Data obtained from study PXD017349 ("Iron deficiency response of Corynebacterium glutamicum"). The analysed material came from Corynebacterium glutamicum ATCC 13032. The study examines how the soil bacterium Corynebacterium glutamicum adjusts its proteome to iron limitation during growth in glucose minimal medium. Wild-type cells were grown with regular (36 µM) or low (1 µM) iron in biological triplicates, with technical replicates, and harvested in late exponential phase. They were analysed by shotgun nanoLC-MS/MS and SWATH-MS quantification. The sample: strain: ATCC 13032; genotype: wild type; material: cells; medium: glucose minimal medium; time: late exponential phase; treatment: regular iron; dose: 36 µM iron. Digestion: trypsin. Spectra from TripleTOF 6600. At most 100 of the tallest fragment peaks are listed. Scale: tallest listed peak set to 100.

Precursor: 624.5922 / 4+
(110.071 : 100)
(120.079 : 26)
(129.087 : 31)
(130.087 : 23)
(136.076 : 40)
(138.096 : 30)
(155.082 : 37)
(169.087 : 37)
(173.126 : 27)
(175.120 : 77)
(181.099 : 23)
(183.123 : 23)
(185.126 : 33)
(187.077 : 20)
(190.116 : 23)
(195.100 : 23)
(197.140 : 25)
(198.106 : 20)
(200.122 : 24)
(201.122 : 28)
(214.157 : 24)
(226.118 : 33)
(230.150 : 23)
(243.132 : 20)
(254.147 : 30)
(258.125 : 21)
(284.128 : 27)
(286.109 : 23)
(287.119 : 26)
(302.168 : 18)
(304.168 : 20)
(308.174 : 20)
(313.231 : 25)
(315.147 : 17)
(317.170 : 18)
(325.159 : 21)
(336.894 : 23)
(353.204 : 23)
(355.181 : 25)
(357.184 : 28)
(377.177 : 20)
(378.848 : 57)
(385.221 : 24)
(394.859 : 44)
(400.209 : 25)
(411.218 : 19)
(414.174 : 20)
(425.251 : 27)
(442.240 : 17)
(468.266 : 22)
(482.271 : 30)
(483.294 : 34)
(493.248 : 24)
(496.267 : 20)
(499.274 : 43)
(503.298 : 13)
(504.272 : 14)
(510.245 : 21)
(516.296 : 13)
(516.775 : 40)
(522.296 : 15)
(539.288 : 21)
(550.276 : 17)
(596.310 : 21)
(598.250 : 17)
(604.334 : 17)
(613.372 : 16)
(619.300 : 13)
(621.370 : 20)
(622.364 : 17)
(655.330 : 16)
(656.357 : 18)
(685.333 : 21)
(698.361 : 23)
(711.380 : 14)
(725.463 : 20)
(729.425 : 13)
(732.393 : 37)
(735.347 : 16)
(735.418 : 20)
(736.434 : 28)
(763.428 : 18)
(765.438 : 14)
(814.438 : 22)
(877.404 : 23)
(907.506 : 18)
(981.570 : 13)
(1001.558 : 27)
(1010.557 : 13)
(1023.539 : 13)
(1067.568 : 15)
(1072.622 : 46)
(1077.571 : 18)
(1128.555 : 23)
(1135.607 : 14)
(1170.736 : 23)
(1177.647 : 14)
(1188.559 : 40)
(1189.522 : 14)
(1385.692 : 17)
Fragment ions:
175.120  y(1)
304.168  y(2)
503.298  y(4)
604.334  y(5)
732.393  y(6)
1072.622  y(10)
736.434  y(14)^2
442.240  b(5)
539.288  b(6)
596.310  b(7)
357.184  y(3)-H2O
814.438  y(7)-NH3
Top candidate: EGALAPGVISESAQLAGLVQTKAER 0.90
Molecular formula: C107H183N31O37
Theoretical neutral mass: 2494.3391 Da
Precursor error: +0.2 ppm
Backbone bonds with an ion: 10 of 24
Source protein: DUF3052 domain-containing protein (Cgl2246, Q8NNF8)